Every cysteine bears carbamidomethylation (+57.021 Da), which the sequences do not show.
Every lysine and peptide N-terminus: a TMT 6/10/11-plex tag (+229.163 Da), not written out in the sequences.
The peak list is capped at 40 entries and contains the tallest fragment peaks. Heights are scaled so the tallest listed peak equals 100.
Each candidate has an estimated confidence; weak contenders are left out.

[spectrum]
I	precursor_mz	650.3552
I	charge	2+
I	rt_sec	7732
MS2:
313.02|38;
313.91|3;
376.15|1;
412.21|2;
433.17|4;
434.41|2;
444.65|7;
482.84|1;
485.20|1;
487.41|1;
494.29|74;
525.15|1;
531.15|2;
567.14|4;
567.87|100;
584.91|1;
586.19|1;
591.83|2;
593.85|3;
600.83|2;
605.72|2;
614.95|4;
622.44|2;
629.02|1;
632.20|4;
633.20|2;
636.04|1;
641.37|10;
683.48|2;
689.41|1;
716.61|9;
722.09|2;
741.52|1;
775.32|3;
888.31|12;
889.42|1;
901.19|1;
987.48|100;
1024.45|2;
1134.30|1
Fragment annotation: 313.02 y2, 412.21 y3, 641.37 prec-H2O²⁺, 775.32 b5, 888.31 b6, 889.42 b6 13C, 987.48 b7
What it could be:
1. TTVDELVFF: 0.99
Elemental formula: C59[13C]4H95N10[15N]O18
Share of listed intensity explained: 40%
Bonds covered: 3 of 8
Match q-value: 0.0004
Protein match: Xanthine dehydrogenase/oxidase (Xdh, Q00519)
Precursor neutral mass: 1298.696 Da
Cleavage: one end was not made by the enzyme
Residues the ladder does not order: T1-E5

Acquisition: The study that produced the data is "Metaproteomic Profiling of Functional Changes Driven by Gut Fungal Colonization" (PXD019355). Source species: Mus musculus. Conditions of this sample: material: jejunal tissue. The enzyme used for digestion was trypsin. Data were collected with CID fragmentation on Orbitrap Fusion Lumos. The fragment scans are low resolution (about ±0.5 m/z).